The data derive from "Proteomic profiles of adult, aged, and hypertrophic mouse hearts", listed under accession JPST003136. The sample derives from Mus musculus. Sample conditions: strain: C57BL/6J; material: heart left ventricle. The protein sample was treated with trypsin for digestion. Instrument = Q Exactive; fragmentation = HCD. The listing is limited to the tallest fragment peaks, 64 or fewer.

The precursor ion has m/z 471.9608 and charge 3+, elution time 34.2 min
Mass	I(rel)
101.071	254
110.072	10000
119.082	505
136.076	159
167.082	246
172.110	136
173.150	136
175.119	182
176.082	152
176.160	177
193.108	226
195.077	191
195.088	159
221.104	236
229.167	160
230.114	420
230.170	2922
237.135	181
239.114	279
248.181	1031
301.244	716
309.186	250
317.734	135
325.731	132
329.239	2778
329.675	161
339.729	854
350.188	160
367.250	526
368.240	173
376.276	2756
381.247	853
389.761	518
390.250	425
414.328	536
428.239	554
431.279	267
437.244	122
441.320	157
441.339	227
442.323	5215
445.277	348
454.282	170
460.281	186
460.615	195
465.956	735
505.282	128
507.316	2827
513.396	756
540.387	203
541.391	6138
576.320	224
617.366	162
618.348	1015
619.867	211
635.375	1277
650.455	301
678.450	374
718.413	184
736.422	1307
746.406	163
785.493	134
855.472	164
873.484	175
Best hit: (tmt)-VIVHTQMK(tmt)
Posterior probability: 99%
Share of listed intensity explained: 86% | Organism: Mus musculus | Neutral mass: 1412.861 Da | Order not fixed by the main ion series: none
Fragment matches:
mz,ion
376.276,y1
507.316,y2
635.375,y3
736.422,y4
873.484,y5
437.244,y5 2+
329.239,b1
442.323,b2
541.391,b3
678.450,b4
339.729,b4 2+
390.250,b5 2+
454.282,b6 2+
617.366,y3-H2O
618.348,y3-NH3
718.413,y4-H2O
855.472,y5-H2O
428.239,y5-H2O 2+
381.247,b5-H2O 2+
445.277,b6-H2O 2+
301.244,a1
414.328,a2
513.396,a3
650.455,a4
465.956,parent-H2O 3+
221.104,int. HT-H2O
230.114,int. TQ
237.135,int. VH
239.114,int. HT
101.071,imm Q
110.072,imm H
230.170,whole tag